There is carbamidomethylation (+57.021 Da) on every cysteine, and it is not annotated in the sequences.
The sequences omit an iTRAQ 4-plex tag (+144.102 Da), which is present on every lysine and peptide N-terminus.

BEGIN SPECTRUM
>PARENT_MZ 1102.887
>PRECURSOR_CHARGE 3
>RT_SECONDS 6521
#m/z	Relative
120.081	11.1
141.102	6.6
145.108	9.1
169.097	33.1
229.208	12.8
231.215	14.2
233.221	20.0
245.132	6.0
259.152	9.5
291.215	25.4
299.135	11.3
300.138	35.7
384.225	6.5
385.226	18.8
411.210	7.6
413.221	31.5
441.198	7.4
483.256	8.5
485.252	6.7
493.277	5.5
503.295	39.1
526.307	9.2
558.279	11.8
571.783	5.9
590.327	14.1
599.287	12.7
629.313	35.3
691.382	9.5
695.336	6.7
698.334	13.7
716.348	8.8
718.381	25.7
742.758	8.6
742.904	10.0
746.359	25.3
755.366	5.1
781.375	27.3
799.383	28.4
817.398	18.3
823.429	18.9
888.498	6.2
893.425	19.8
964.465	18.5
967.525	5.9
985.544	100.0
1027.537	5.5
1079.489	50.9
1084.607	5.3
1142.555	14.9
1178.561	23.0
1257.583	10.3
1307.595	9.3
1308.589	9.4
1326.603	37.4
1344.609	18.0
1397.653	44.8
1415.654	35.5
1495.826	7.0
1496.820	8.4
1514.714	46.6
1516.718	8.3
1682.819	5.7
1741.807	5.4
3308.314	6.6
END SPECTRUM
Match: NPENFFADVEQSAFAPSNLVPGIGASPDK 99%
Modified residues: only the fixed ones | Elemental formula: C143[13C]6H224N36[15N]2O47 | Monoisotopic mass: 3305.6448 Da | Cleavages seen: 17 of 28 | Observed mass: 3305.639 Da | Residues whose order the peaks leave open: P2-E3, Q11-A15, P16-L19, G22-I23, G24-A25, P27-D28
Fragment matches: 120.081 = imm. F, 145.108 = whole tag, 259.152 = b(1), 291.215 = y(1), 299.135 = internal PSN, 483.256 = internal PGIGAS, 485.252 = b(3), 493.277 = y(9)(2+), 503.295 = y(3), 590.327 = y(4), 599.287 = b(4), 691.382 = y(13)-NH3(2+), 718.381 = y(6), 746.359 = b(5), 888.498 = y(8), 893.425 = b(6), 964.465 = b(7), 967.525 = y(9)-H2O, 985.544 = y(9), 1079.489 = b(8), 1084.607 = y(10), 1178.561 = b(9), 1307.595 = b(10), 1308.589 = b(10) isotope, 1495.826 = y(14), 1496.820 = y(14) isotope

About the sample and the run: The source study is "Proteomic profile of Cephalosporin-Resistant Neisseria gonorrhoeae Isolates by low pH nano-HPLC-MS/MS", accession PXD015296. The sample was obtained from Neisseria gonorrhoeae. Sample details: material: cells; medium: GC agar; time: 20 h growth; extract: whole-cell lysate, tryptic peptides; itraq channels: reference strain ATCC 49226 (114) and three cephalosporin-resistant clinical isolates (115, 116, 117). Proteolytic enzyme: trypsin. Which instrument? Q Exactive.